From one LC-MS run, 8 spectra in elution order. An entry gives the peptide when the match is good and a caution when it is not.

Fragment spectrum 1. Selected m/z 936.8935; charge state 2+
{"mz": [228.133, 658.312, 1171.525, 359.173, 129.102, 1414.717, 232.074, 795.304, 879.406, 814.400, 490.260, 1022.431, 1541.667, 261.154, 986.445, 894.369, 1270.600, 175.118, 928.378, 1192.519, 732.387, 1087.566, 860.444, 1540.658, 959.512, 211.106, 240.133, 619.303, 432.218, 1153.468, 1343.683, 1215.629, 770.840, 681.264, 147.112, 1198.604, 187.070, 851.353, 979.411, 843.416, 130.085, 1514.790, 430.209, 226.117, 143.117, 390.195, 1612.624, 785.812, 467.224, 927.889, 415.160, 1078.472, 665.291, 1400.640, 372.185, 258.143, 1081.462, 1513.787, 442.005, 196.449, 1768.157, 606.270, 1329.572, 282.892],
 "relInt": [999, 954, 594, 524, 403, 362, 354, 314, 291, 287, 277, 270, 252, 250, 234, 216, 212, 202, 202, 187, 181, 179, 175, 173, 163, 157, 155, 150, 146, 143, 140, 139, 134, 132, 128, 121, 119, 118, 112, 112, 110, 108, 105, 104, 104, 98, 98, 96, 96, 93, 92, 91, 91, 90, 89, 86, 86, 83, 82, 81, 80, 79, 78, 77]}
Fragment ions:
m/z 147.112: y1+ +K
m/z 261.154: y2+ +N
m/z 390.195: y3+ +E
m/z 606.270: y5+ +SE
m/z 851.353: y7+ +MN
m/z 979.411: y8+ +Q
m/z 1078.472: y9+ +V
m/z 1192.519: y10+ +N
m/z 1329.572: y11+ +H
m/z 665.291: y11++
m/z 415.160: b4+
m/z 681.264: b6+ +EH
m/z 795.304: b7+ +N
m/z 894.369: b8+ +V
m/z 1022.431: b9+ +Q
m/z 1153.468: b10+ +M
m/z 1612.624: b14+
m/z 129.102: y1-H2O+
m/z 130.085: y1-NH3+
m/z 372.185: y3-H2O+
m/z 1541.667: y13-H2O+
m/z 927.889: precursor-H2O++
m/z 928.378: precursor-NH3++
m/z 359.173: VQM internal
Rank 1: C(+39.99)GLTEHNVQMNSEENK 70% / other 30%

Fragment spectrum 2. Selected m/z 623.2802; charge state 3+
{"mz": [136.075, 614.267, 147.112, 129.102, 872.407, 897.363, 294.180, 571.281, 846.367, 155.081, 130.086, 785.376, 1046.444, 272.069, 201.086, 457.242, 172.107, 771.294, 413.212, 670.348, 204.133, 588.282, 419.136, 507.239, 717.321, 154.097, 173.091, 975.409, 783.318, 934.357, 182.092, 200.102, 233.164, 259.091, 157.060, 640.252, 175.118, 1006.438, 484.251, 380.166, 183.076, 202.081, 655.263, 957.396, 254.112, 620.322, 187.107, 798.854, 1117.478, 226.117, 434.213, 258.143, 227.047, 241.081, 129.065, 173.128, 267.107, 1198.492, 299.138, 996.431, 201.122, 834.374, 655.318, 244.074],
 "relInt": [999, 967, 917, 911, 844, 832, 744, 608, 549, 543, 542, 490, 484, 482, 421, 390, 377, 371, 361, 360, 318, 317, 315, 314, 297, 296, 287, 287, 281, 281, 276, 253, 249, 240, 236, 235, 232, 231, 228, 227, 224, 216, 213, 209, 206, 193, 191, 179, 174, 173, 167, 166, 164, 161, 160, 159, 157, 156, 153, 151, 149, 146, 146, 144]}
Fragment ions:
m/z 147.112: y1+ +K
m/z 413.212: y3+ +HE
m/z 484.251: y4+ +A
m/z 571.281: y5+ +S
m/z 670.348: y6+ +V
m/z 785.376: y7+ +D
m/z 872.407: y8+ +S
m/z 272.069: b2+ +C(+57.02)Q(-17.03)
m/z 419.136: b3+ +F
m/z 655.263: b5+ +VH
m/z 783.318: b6+ +Q
m/z 897.363: b7+ +N
m/z 996.431: b8+ +V
m/z 1198.492: b10+ +SD
m/z 129.102: y1-H2O+
m/z 130.086: y1-NH3+
m/z 258.143: y2-H2O+
m/z 244.074: a2+
m/z 380.166: HQN internal
Rank 1: C(+57.02)Q(-17.03)FVHQNVSDVSAHEK 40% / other 60%

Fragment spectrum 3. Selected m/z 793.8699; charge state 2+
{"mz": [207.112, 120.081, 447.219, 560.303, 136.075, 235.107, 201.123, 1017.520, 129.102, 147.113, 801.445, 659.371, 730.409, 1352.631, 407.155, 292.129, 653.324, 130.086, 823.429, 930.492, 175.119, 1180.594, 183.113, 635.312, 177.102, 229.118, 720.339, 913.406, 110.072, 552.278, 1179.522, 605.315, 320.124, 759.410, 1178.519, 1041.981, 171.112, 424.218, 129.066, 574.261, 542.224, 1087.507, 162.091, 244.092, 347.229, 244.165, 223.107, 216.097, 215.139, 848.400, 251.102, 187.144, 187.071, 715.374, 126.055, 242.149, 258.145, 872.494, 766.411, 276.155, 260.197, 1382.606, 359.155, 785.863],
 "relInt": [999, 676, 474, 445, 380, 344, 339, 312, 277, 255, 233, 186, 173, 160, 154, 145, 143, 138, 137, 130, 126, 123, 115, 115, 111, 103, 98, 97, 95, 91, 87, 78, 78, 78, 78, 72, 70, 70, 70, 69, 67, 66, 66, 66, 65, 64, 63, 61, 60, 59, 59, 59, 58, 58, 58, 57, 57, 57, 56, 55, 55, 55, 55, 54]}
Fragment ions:
m/z 147.113: y1+ +K
m/z 276.155: y2+ +E
m/z 447.219: y4+ +GN
m/z 560.303: y5+ +I
m/z 659.371: y6+ +V
m/z 730.409: y7+ +A
m/z 801.445: y8+ +A
m/z 930.492: y9+ +E
m/z 1017.520: y10+ +S
m/z 1352.631: y13+ +GDY
m/z 235.107: b2+ +SF
m/z 292.129: b3+ +G
m/z 407.155: b4+ +D
m/z 129.102: y1-H2O+
m/z 130.086: y1-NH3+
m/z 258.145: y2-H2O+
m/z 1179.522: b12-H2O+
m/z 207.112: a2+
m/z 171.112: AV internal
m/z 216.097: NE-CO internal
m/z 223.107: YS-CO internal
m/z 242.149: AAV internal
m/z 244.092: NE internal
m/z 251.102: YS internal
m/z 320.124: FGD internal
m/z 359.155: SEAA internal
m/z 120.081: immonium F
m/z 136.075: immonium Y
Rank 1: SFGDYSEAAVIGNEK 99%
Molecular formula: C69H103N17O26
Termini: one end was not made by the enzyme

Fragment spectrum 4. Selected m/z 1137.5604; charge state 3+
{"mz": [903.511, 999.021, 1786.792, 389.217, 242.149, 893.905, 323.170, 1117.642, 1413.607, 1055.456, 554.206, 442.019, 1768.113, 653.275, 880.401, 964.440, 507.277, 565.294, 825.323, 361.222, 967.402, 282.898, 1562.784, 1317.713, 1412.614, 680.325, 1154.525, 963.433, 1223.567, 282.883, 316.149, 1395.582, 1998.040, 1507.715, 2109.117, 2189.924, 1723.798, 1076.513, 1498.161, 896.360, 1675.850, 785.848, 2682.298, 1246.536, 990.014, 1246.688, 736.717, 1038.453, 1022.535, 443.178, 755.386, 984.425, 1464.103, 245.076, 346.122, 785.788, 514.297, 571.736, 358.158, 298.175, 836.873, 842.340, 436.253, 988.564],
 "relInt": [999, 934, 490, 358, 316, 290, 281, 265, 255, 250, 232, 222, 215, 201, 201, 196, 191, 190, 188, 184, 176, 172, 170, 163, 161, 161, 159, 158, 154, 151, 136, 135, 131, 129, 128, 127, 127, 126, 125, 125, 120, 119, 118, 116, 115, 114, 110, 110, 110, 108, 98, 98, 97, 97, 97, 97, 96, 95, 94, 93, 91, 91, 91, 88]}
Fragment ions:
m/z 507.277: y5+
m/z 903.511: y9+
m/z 1117.642: y11+ +TL
m/z 1246.688: y12+ +E
m/z 1317.713: y13+ +A
m/z 999.021: y19++
m/z 842.340: b8+
m/z 984.425: b10+ +AA
m/z 1055.456: b11+ +A
m/z 1154.525: b12+ +V
m/z 1412.614: b14+ +EE
m/z 990.014: y19-H2O++
m/z 554.206: b5-NH3+
m/z 653.275: b6-NH3+
m/z 825.323: b8-NH3+
m/z 896.360: b9-NH3+
m/z 967.402: b10-NH3+
m/z 1395.582: b14-NH3+
m/z 242.149: AAV internal
m/z 298.175: PVT internal
m/z 323.170: PPQ internal
m/z 346.122: TED internal
m/z 358.158: VEE internal
m/z 436.253: PPQL internal
m/z 443.178: PTED internal
m/z 565.294: PPQLE internal
m/z 680.325: PPQLED internal
m/z 1413.607: b14+ 13C
Rank 1: QPTEDVDGAAAVEEPPQLEDAETLPVTVTTSAK at M+2 90%
Molecular formula: C145H234N36O58

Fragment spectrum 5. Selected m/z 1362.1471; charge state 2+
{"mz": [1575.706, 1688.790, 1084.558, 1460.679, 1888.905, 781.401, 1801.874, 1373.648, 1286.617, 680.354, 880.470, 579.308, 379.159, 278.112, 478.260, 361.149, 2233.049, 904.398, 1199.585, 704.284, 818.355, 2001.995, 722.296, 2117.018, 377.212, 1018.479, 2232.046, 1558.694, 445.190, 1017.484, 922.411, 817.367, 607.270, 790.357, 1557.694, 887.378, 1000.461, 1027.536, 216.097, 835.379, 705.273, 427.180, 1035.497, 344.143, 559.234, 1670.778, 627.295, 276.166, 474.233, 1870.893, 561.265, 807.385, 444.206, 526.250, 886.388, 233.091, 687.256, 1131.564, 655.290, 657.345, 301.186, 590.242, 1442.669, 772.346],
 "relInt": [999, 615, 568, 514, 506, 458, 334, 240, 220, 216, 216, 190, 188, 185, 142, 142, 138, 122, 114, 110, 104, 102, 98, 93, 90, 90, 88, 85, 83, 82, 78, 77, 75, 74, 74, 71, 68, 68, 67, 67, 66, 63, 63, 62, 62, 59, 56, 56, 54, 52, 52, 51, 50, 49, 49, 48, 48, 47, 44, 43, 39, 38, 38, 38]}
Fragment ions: -
Rank 1: unidentified

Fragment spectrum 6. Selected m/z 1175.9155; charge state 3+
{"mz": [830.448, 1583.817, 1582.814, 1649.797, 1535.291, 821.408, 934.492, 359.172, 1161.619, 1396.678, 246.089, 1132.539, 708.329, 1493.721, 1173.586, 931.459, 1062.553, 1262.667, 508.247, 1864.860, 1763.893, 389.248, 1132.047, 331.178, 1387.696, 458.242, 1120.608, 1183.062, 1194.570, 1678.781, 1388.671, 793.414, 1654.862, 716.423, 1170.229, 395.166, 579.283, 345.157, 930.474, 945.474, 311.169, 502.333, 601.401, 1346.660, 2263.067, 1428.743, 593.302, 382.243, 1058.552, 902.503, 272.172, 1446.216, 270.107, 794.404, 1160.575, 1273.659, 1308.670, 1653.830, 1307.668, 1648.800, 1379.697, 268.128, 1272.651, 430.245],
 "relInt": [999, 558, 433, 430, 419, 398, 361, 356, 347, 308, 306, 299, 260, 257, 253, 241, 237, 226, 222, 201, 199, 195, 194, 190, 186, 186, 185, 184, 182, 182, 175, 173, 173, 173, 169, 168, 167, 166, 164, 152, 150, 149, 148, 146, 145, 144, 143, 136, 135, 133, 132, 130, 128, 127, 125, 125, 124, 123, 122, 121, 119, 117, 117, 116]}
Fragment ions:
m/z 389.248: y4+
m/z 502.333: y5+ +L
m/z 601.401: y6+ +V
m/z 716.423: y7+ +D
m/z 902.503: y8+ +W
m/z 1120.608: y10+ +AF
m/z 1493.721: y13+ +EED
m/z 1678.781: y15+ +GQ
m/z 1864.860: y17+ +GE
m/z 2263.067: y21+
m/z 1132.047: y21++
m/z 395.166: b4+
m/z 508.247: b5+ +L
m/z 579.283: b6+ +A
m/z 708.329: b7+ +E
m/z 821.408: b8+ +L
m/z 934.492: b9+ +L
m/z 1062.553: b10+ +Q
m/z 1161.619: b11+ +V
m/z 1262.667: b12+ +T
m/z 1346.660: y12-H2O+
m/z 1194.570: b23-NH3++
m/z 793.414: a8+
m/z 1132.539: y21++ 13C
Rank 1: GAEHLAELLQVTPTSLGEGQEEDAFWDVLGGKK at M+1 70% / other 30%

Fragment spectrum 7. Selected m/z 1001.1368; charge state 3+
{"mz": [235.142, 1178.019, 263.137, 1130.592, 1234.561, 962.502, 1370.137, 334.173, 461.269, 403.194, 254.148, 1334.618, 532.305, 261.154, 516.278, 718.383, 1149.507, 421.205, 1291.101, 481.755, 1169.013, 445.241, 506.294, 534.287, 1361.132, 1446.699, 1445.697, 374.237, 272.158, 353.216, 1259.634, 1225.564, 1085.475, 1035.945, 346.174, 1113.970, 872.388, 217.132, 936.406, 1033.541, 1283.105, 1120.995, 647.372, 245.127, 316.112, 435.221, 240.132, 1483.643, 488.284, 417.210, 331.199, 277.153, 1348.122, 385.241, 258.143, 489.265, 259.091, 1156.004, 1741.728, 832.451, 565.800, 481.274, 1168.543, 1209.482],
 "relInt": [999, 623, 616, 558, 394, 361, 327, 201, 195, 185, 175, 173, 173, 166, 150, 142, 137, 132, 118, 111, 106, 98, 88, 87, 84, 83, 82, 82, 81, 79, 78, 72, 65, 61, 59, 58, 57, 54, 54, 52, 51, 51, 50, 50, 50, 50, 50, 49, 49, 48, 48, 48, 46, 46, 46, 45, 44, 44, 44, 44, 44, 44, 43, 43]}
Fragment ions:
m/z 261.154: y3+ +GGK
m/z 374.237: y4+ +L
m/z 461.269: y5+ +S
m/z 532.305: y6+ +A
m/z 718.383: y7+ +W
m/z 962.502: y9+ +PF
m/z 481.755: y9++
m/z 1033.541: y10+ +A
m/z 1130.592: y11+ +P
m/z 565.800: y11++
m/z 1259.634: y12+ +E
m/z 1445.697: y14+ +GE
m/z 1741.728: y16+ +E(+37.95)E
m/z 1035.945: y19++ +TEV
m/z 1085.475: y20++ +V
m/z 1120.995: y21++ +A
m/z 1149.507: y22++ +G
m/z 1178.019: y23++ +G
m/z 1234.561: y24++ +L
m/z 1291.101: y25++ +L
m/z 1334.618: y26++ +S
m/z 1370.137: y27++ +A
m/z 263.137: b2+ +YV
m/z 334.173: b3+ +A
m/z 421.205: b4+ +S
m/z 534.287: b5+ +L
m/z 647.372: b6+ +L
m/z 832.451: b9+ +GGA
m/z 258.143: y6-NH3++
m/z 1169.013: y23-H2O++
m/z 1225.564: y24-H2O++
m/z 1361.132: y27-H2O++
m/z 245.127: b2-H2O+
m/z 403.194: b4-H2O+
m/z 516.278: b5-H2O+
m/z 235.142: a2+
m/z 506.294: a5+
m/z 254.148: ASL-H2O internal
m/z 259.091: EE internal
m/z 272.158: ASL internal
m/z 316.112: EGE internal
m/z 385.241: ASLL internal
m/z 1446.699: y14+ 13C
Rank 1: YVASLLGGAVTEVEEGEEPAPFWASLGGK and a calcium ion in place of two protons (+37.947 Da), position not fixed by the fragments 90%

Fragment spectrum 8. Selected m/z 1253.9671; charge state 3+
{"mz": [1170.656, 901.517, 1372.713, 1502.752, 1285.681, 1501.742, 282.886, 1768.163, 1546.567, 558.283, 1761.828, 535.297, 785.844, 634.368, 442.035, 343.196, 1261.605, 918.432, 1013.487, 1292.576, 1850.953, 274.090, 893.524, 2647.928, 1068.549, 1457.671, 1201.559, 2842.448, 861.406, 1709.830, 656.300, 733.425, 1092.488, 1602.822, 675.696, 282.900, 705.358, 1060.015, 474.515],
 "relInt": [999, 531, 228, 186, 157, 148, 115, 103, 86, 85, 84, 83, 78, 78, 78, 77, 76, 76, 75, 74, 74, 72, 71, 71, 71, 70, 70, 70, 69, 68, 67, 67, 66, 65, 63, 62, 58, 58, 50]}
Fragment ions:
m/z 535.297: y4+
m/z 634.368: y5+ +V
m/z 733.425: y6+ +V
m/z 901.517: y8+ +PA
m/z 1170.656: y11+ +PTA
m/z 343.196: b3+ +TIQ
m/z 558.283: b5+ +NT
m/z 705.358: b6+ +F
m/z 861.406: b8-H2O+
Rank 1: TIQNTFSSRVN(+0.98)DFTMILFTVESGPTAPAVVNFVR 45% / TIQNTFSSRVNDFTMILFTVESGPTAPAVVNFVR at M+1 15% / other 40%
The 1 Da shift has two readings: isotope or deamidation.

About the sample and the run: Organism(s): Sparus aurata. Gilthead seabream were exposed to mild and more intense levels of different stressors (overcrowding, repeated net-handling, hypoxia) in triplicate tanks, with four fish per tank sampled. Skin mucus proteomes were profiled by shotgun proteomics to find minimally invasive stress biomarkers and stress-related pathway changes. Sample details: material: skin mucus; treatment: hypoxia. Cleavage enzyme: trypsin. Recorded on Q Exactive.